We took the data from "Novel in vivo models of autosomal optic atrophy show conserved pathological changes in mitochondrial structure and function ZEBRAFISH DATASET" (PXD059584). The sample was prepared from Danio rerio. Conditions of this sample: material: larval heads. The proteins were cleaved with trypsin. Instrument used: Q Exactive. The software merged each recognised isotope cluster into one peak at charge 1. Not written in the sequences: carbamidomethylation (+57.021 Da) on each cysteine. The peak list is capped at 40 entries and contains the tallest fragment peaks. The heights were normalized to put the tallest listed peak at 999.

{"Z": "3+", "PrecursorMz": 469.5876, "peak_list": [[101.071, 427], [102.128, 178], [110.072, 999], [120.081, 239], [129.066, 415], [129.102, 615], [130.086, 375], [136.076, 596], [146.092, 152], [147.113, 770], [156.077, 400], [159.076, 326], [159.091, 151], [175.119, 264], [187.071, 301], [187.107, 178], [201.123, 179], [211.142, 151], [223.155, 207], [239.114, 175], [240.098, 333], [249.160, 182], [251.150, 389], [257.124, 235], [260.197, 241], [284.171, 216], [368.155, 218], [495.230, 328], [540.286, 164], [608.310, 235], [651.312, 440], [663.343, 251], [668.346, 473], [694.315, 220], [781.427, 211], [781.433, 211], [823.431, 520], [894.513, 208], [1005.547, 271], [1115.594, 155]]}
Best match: QQQQLLQQQHK - uncertain; or QQQQLIQQQHK - uncertain
Neutral mass: 1405.741 Da
Fragment matches (first sequence):
| m/z | ion |
|---|---|
| 147.113 | y(1)+ |
| 284.171 | y(2)+ |
| 540.286 | y(4)+ |
| 668.346 | y(5)+ |
| 781.433 | y(6)+ |
| 894.513 | y(7)+ |
| 257.124 | b(2)+ |
| 129.102 | y(1)-H2O+ |
| 130.086 | y(1)-NH3+ |
| 651.312 | y(5)-NH3+ |
| 1005.547 | y(8)-NH3+ |
| 239.114 | b(2)-H2O+ |
| 240.098 | b(2)-NH3+ |
| 368.155 | b(3)-NH3+ |
| 495.230 | b(4)-H2O+ |
| 608.310 | b(5)-H2O+ |
| 101.071 | a(1)+ |
| 110.072 | imm H |